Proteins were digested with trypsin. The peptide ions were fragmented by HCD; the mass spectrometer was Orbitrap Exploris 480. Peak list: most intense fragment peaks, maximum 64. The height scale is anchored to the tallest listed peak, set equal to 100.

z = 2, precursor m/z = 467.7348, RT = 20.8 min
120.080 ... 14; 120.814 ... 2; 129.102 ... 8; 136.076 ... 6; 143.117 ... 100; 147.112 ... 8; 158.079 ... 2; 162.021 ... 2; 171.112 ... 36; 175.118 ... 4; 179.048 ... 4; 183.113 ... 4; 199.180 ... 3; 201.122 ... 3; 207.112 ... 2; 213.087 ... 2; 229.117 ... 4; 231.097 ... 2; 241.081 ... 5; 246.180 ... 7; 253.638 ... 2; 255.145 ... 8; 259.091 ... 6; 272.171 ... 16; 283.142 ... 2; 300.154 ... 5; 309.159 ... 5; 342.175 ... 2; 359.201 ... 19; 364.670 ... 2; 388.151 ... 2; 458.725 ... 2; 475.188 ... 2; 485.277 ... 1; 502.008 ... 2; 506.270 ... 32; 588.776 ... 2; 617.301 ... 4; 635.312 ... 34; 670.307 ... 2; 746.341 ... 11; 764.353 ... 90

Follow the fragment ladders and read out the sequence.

At charge 2+, a precursor m/z of 467.7348 gives a neutral mass of 933.455 Da.

In the y series, reading runs from the C-terminus and begins at water plus a proton (19.018):
y1 175.118: +156.100 = R
y2 272.171: +97.053 = P
y3 359.201: +87.030 = S
y4 506.270: +147.069 = F
y5 635.312: +129.042 = E
y6 764.353: +129.041 = E
Step from the final y ion to the whole peptide (MH+): 170.11 = a gap that could be A + V, or G + L/I

b fragments, read from the N-terminus, starting with one proton (1.007):
b2 171.112: +170.105 = a gap that could be A + V, or G + L/I
b3 300.154: +129.042 = E

From these steps alone: {170.105}EEFSPR.

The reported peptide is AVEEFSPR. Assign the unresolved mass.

AV weighs 170.106, for the gap of 170.105.
The peptide's calculated mass is 933.456 Da.

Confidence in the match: high
Peak labels: 175.118 [y1], 272.171 [y2], 359.201 [y3], 506.270 [y4], 253.638 [y4^2], 635.312 [y5], 764.353 [y6], 171.112 [b2], 300.154 [b3], 255.145 [y2-NH3], 342.175 [y3-NH3], 617.301 [y5-H2O], 746.341 [y6-H2O], 143.117 [a2], 458.725 [prec-H2O^2], 201.122 [int(VE-CO)], 229.117 [int(VE)], 231.097 [int(EE-CO)], 241.081 [int(EE-H2O)], 259.091 [int(EE)], 120.080 [immonium F]